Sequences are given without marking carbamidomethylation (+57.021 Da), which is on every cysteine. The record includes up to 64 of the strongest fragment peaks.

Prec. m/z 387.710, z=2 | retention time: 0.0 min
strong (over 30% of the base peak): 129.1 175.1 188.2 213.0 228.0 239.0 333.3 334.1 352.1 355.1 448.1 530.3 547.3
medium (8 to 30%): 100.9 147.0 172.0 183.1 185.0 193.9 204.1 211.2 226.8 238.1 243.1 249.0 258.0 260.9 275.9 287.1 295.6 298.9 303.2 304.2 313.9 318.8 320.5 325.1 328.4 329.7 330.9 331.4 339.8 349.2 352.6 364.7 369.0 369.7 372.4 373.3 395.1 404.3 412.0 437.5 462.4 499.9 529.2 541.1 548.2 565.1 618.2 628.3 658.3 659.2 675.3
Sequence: VQVDSAR
Reliability: secure
Modifications: none
Elemental formula: C31H55N11O12
Monoisotopic mass: 773.4032 Da
Matched intensity: 27%
Bond coverage: 6 of 6
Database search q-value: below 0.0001
Protein: Proteasome endopeptidase complex (Nmar_1314, A9A2H1)
Observed mass: 773.405 Da
Order taken from the database: none
Fragment ions:
175.1 y1
211.2 b2-NH3
228.0 b2
333.3 y3
448.1 y4
529.2 b5
547.3 y5
548.2 y5 13C
658.3 y6-NH3
675.3 y6

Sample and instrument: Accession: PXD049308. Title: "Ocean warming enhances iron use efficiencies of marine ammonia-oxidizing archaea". The origin of the sample is Nitrosopumilus maritimus SCM1. Mid-exponential cells; proteins extracted by modified bead-beating method, trypsin digested; LC-MS/MS on Dionex nanoLC coupled to Thermo Orbitrap Fusion. The digesting enzyme was trypsin. Instrument | Orbitrap Fusion. Fragment masses are of low resolution, good to about 0.5 m/z.